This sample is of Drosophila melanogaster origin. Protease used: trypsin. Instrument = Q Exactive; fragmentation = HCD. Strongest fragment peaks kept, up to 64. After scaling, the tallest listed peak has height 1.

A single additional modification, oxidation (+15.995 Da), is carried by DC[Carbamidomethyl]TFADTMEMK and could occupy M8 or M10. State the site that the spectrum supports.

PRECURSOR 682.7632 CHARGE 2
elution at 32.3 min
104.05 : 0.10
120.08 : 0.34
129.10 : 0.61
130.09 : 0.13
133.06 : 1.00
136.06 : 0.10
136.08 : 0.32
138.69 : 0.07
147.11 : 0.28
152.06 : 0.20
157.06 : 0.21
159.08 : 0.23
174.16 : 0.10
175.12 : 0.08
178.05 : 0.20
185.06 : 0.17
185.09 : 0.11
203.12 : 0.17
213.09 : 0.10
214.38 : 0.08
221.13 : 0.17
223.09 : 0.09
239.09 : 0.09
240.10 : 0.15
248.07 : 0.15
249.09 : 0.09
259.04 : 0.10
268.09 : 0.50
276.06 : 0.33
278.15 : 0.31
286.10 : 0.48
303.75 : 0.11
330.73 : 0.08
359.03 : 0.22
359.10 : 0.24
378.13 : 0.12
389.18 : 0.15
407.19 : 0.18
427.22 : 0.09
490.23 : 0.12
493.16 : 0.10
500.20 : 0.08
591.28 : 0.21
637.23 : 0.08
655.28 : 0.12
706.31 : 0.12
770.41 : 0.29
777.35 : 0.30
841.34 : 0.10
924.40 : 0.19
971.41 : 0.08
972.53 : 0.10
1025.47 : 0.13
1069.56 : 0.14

Take y2 at 278.15 and y3 at 407.19: this evidence fits M8 and not M10. The position is M8, as in DC[Carbamidomethyl]TFADTM[Oxidation]EMK.

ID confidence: 99%
Peak annotations:
ion	m/z
Imm-M	104.05
Imm-F	120.08
y1-H2O	129.10
y1-NH3	130.09
y1	147.11
a2	248.07
b2	276.06
y2	278.15
b3-H2O	359.10
int. TM[Oxidation]E	378.13
y3-H2O	389.18
y3	407.19
y4-CH4SO	490.23
int. DTM[Oxidation]E	493.16
y5-CH4SO	591.28
y5	655.28
y6-CH4SO	706.31
y7-CH4SO	777.35
y7	841.34
y9-CH4SO	1025.47